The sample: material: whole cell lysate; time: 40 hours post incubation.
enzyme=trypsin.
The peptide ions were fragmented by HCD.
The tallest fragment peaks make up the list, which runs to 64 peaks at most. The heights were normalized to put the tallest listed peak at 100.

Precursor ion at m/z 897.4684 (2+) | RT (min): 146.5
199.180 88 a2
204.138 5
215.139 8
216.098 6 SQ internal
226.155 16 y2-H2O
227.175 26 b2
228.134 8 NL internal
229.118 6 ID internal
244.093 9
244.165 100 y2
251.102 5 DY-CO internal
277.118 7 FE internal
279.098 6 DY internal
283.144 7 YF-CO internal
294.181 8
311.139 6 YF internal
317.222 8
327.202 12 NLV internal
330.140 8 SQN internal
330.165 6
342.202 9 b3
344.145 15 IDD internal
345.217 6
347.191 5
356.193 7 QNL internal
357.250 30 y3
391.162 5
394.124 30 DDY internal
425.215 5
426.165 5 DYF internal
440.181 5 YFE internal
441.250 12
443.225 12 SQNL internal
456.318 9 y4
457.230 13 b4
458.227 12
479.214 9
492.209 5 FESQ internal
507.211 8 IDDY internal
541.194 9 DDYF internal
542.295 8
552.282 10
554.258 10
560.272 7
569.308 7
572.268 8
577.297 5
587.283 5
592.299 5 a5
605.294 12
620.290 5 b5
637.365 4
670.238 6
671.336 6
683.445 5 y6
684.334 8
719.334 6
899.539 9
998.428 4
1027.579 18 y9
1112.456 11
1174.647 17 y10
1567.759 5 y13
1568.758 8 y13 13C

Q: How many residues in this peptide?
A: 15 residues.

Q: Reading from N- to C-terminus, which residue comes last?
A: K, that is, lysine.

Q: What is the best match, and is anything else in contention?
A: LIDDYFESQNLVLPK (high)

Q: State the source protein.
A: ATPase AAA-type core domain-containing protein (CT0993, Q8KDQ2), residues 483 to 497.

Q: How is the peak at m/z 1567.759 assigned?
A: The signal at m/z 1567.759 corresponds to y13, namely the last 13 residues (DDYFESQNLVLPK), charge 1+.